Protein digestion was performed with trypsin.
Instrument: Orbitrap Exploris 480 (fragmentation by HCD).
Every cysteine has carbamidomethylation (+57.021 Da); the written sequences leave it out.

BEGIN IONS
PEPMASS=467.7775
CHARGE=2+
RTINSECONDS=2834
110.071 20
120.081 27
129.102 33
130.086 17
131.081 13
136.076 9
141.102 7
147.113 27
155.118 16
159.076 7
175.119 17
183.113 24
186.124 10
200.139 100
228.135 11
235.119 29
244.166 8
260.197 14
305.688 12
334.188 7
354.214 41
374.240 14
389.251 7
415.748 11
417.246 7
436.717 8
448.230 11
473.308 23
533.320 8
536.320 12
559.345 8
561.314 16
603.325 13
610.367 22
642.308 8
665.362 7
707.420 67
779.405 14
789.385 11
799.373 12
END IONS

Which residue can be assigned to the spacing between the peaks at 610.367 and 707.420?
The interval measures 97.053 and matches proline (P), residue mass 97.053.

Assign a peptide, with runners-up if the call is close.
NLPHVNLK
Reliability: 99%

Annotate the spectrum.
147.11  y1
260.20  y2
374.24  y3
473.31  y4
610.37  y5
305.69  y5^2+
707.42  y6
354.21  y6^2+
228.14  b2
561.31  b5
129.10  y1-H2O
130.09  y1-NH3
200.14  a2
533.32  a5
235.12  int(PH)
334.19  int(PHV)
448.23  int(PHVN)
110.07  immonium H